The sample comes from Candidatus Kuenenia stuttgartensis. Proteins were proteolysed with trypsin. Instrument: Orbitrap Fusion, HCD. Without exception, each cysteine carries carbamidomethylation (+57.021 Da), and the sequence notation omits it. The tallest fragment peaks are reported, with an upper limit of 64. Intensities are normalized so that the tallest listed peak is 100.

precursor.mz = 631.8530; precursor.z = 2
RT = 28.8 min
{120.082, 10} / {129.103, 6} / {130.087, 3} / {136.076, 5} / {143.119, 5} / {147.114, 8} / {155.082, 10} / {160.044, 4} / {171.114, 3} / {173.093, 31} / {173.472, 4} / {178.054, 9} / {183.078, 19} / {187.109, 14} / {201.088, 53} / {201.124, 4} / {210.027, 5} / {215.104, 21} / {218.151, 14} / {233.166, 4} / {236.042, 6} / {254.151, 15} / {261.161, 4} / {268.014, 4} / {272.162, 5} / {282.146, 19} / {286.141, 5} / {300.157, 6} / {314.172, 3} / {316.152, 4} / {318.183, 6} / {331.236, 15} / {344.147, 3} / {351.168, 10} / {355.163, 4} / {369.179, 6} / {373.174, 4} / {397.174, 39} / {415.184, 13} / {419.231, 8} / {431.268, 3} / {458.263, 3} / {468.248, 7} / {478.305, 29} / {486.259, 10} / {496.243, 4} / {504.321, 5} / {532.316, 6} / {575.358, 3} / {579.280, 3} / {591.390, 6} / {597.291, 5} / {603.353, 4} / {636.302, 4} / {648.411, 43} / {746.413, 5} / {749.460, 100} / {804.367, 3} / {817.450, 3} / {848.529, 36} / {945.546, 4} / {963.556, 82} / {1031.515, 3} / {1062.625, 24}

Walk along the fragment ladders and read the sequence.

Precursor m/z 631.8530 at 2+ works out to 1261.691 Da neutral mass.

Reading the y ions from the C-terminus, with water plus a proton (19.018) as the start:
y1 147.114: +128.096 = K
y2 218.151: +71.037 = A
y3 331.236: +113.085 = L/I
y4 478.305: +147.069 = F
y5 591.390: +113.085 = L/I
y6 648.411: +57.021 = G
y7 749.460: +101.049 = T
y8 848.529: +99.069 = V
y9 963.556: +115.027 = D
y10 1062.625: +99.069 = V
From the final y ion to the full peptide (MH+): 200.07 = a mass that would fit A + E

Here is the b series, read from the N-terminus and starting from a proton (1.007):
b2 201.088: +200.081 = a mass that would fit A + E
b3 300.157: +99.069 = V
b4 415.184: +115.027 = D

Combined: [gap 200.081]VDVTGLFLAK. These steps give only the mass of each gap. L = Leu or Ile.

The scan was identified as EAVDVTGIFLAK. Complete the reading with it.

200.081 = EA (calculated 200.080)
The peptide's calculated mass is 1261.692 Da.

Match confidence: near certain
Explained peaks: 120.082 = Imm-F | 129.103 = y1-H2O | 130.087 = y1-NH3 | 143.119 = internal-AV-CO | 147.114 = y1 | 171.114 = internal-AV | 173.093 = a2 | 183.078 = b2-H2O | 187.109 = internal-VD-CO | 201.088 = b2 | 201.124 = y2-NH3 | 215.104 = internal-VD | 218.151 = y2 | 233.166 = internal-IF-CO | 261.161 = internal-IF | 272.162 = a3 | 282.146 = b3-H2O | 286.141 = internal-AVD | 300.157 = b3 | 314.172 = internal-VDV | 316.152 = internal-DVT | 318.183 = internal-GIF | 331.236 = y3 | 373.174 = internal-DVTG | 397.174 = b4-H2O | 415.184 = b4 | 419.231 = internal-TGIF | 431.268 = internal-GIFL | 478.305 = y4 | 496.243 = b5-H2O | 591.390 = y5 | 597.291 = b6-H2O | 648.411 = y6 | 749.460 = y7 | 848.529 = y8 | 945.546 = y9-H2O | 963.556 = y9 | 1062.625 = y10